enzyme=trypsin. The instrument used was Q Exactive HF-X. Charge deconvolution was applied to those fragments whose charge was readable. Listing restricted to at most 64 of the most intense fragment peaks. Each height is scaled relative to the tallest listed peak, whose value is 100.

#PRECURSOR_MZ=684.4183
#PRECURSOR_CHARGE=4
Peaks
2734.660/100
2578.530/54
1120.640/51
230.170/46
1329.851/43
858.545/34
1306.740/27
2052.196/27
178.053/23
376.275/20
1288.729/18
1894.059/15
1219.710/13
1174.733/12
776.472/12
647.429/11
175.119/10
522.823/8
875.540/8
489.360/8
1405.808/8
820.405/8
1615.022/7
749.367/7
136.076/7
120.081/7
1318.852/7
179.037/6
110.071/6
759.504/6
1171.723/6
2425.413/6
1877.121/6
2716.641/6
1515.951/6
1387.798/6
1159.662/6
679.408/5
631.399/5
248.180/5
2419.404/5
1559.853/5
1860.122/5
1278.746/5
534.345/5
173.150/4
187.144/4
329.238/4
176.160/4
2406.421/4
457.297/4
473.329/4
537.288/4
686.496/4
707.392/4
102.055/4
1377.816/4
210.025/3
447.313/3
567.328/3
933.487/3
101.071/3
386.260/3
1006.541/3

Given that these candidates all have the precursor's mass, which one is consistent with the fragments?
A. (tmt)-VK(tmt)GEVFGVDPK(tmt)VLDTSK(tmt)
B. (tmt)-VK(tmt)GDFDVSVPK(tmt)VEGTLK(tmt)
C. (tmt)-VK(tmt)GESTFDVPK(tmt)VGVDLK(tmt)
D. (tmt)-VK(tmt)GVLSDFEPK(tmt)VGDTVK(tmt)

B
b and y ion matches: 4 for A, 18 for B, 5 for C and 4 for D.

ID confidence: 99%
Fragment ions: E immonium (102.055) | F immonium (120.081) | whole tag (230.170) | b1 (329.238) | y1 (376.275) | y2 (489.360) | y4 (647.429) | b2 (686.496) | y5 (776.472) | b4 (858.545) | y6 (875.540) | b6 (1120.640) | b7 (1219.710) | a8 (1278.746) | b8-H2O (1288.729) | b8 (1306.740) | y8 (1329.851) | a9 (1377.816) | b9-H2O (1387.798) | b9 (1405.808) | y10 (1515.951) | y11 (1615.022) | b11 (1860.122) | y13 (1877.121) | y16 (2406.421) | precursor (2734.660)